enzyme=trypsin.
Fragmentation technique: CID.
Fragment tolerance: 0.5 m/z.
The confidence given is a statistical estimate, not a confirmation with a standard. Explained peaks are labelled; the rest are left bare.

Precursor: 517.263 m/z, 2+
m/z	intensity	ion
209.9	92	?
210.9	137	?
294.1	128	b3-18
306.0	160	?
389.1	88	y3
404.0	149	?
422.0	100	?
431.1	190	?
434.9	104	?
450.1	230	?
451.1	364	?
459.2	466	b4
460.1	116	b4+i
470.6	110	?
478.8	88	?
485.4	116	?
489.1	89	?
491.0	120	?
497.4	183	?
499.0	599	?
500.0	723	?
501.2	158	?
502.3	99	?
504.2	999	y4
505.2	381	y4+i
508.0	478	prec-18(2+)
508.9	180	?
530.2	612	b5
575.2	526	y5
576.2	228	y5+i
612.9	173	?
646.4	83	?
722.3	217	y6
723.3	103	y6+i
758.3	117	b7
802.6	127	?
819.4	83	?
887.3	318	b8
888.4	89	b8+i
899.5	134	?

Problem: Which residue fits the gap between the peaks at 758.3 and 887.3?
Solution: Delta = 129.0; match: glutamate (E) (residue mass 129.0).

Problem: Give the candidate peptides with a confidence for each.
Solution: [Gln->pyro-Glu]-QSIFADIEK
Certainty: 99%

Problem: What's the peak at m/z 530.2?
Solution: The annotation at m/z 530.2 is b5, which stands for the first 5 residues (QSIFA), charge 1+.

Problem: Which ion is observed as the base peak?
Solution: The peak at m/z 504.2 is the ion y4, which here means the last 4 residues (DIEK), charge 1+.

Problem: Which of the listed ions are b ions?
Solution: b4, b5, b7 and b8.